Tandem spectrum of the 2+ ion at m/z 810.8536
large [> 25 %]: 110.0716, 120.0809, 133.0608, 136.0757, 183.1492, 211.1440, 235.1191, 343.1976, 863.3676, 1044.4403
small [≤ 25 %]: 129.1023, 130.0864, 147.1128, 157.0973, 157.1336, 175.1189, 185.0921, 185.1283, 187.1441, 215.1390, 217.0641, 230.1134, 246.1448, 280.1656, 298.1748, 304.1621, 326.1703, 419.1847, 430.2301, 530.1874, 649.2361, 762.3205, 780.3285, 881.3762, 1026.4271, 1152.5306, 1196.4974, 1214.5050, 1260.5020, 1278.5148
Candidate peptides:
1. HPW[+15.9949]DDITYM[+15.9949]SPLN, 70%
Fragment matches: immonium H (110.07), y1 (133.06), immonium Y (136.08), int. SP-28 (157.10), int. PL-28 (183.15), int. SP (185.09), int. IT-28 (187.14), int. PL (211.14), int. IT (215.14), b2 (235.12), y2 (246.14), int. SPL-18 (280.17), int. SPL (298.17), y3-17 (326.17), y3 (343.20), b3-18 (419.18), y4 (430.23), int. PW[+15.9949]DD (530.19), b5-18 (649.24), b6-18 (762.32), b6 (780.33), b7-18 (863.37), b7 (881.38), b8-18 (1026.43), b8 (1044.44), b10-64 (1214.51), b10-18 (1260.50), b10 (1278.51)

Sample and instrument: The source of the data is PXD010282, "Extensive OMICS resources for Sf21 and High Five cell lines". Species in the dataset: Spodoptera frugiperda and Trichoplusia ni. Conditions of this sample: strain: Sf21; material: cells; extract: tryptic peptides, high pH reversed-phase prefractionated; method: MaxQuant Andromeda peak list, HCD FTMS. Peptides were produced with trypsin as the protease. Fragments with a clear isotope pattern were recalculated as singly charged ions.